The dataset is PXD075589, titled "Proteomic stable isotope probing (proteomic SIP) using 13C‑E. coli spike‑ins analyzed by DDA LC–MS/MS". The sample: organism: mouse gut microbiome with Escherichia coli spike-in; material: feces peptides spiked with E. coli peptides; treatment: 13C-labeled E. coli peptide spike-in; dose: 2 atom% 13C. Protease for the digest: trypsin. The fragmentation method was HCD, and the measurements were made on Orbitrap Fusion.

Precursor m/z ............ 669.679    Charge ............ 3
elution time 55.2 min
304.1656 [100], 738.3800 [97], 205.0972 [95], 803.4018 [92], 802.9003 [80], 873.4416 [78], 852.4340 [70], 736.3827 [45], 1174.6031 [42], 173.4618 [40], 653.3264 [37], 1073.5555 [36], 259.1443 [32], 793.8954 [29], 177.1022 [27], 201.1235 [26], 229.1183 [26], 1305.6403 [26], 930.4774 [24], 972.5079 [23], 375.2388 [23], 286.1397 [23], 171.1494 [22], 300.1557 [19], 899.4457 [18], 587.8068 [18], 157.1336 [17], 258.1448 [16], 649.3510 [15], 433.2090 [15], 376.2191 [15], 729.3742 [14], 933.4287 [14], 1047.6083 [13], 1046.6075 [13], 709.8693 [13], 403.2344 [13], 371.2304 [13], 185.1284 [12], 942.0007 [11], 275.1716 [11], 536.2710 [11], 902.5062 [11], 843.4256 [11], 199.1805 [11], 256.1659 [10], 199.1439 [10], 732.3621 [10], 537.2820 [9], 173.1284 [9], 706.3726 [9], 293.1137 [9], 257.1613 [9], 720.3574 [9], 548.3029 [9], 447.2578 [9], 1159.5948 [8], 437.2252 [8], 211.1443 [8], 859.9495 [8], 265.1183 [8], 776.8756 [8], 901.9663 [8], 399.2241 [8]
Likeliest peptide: FGVVEGLMTTVHSTTATQK, probability 99%
Mods: none
Theoretical neutral mass: 2006.0143 Da
Backbone bonds with an ion: 17 of 18
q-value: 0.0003
Measured neutral mass: 2006.015 Da
Stretches of unproven order: Q18-K19
Peak labels: [(275.1716, "y2 +QK"), (376.2191, "y3 +T"), (447.2578, "y4 +A"), (548.3029, "y5 +T"), (649.3510, "y6 +T"), (736.3827, "y7 +S"), (873.4416, "y8 +H"), (437.2252, "y8 2+"), (972.5079, "y9 +V"), (1073.5555, "y10 +T"), (537.2820, "y10 2+"), (1174.6031, "y11 +T"), (587.8068, "y11 2+"), (1305.6403, "y12 +M"), (653.3264, "y12 2+"), (709.8693, "y13 2+ +L"), (738.3800, "y14 2+ +G"), (802.9003, "y15 2+ +E"), (852.4340, "y16 2+ +V"), (901.9663, "y17 2+ +V"), (930.4774, "y18 2+ +G"), (205.0972, "b2 +FG"), (304.1656, "b3 +V"), (403.2344, "b4 +V"), (257.1613, "y2-H2O"), (258.1448, "y2-NH3"), (729.3742, "y14-H2O 2+"), (793.8954, "y15-H2O 2+"), (843.4256, "y16-H2O 2+"), (177.1022, "a2"), (375.2388, "a4"), (171.1494, "VV-CO internal"), (173.1284, "TV-CO internal"), (199.1439, "VV internal"), (201.1235, "TV internal"), (229.1183, "VE internal"), (256.1659, "GVV internal"), (286.1397, "VEG internal"), (300.1557, "EGL internal"), (399.2241, "VEGL internal"), (433.2090, "MTTV internal"), (803.4018, "y15 2+ M+1")]